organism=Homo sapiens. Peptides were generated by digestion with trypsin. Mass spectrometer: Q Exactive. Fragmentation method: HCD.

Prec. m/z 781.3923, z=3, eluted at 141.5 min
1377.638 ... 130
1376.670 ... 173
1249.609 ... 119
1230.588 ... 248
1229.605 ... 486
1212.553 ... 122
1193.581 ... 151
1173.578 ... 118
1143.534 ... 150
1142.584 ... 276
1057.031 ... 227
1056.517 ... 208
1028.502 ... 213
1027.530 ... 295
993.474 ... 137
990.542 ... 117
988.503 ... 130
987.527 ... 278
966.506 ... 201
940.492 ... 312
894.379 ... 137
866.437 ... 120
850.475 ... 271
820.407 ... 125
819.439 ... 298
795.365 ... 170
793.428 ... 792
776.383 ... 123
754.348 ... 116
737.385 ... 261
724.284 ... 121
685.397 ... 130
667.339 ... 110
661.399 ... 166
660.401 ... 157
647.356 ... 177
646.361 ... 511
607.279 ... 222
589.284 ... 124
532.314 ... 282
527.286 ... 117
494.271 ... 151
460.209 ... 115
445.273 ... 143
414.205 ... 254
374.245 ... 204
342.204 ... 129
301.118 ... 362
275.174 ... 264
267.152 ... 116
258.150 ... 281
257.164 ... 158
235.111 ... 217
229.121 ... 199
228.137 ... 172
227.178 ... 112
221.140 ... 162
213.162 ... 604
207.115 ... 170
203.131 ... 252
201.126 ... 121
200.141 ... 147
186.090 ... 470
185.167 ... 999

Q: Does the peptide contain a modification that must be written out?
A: No modifications to list.

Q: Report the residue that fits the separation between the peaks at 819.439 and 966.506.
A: gap=147.067; residue=phenylalanine (F); residue mass=147.068

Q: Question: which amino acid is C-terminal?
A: K = lysine.

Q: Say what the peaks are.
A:
275.174 y2+ +QK
374.245 y3+ +V
532.314 y5+ +SA
646.361 y6+ +N
793.428 y7+ +F
940.492 y8+ +F
1027.530 y9+ +S
1229.605 y11+ +SD
1376.670 y12+ +F
213.162 b2+ +VI
819.439 b8+
966.506 b9+ +F
257.164 y2-H2O+
258.150 y2-NH3+
1212.553 y11-NH3+
1056.517 y19-H2O++
185.167 a2+

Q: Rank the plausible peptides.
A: VIFSGSLDFFSDSFFNSAVQK 0.99

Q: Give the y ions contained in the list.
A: y2, y3, y5, y6, y7, y8, y9, y11 and y12.

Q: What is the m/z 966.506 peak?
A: Peak m/z 966.506 -> b9+: the first 9 residues (VIFSGSLDF), charge 1+.

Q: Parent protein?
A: Dolichyl-diphosphooligosaccharide--protein glycosyltransferase 48 kDa subunit (DDOST, P39656), residues 255 to 275.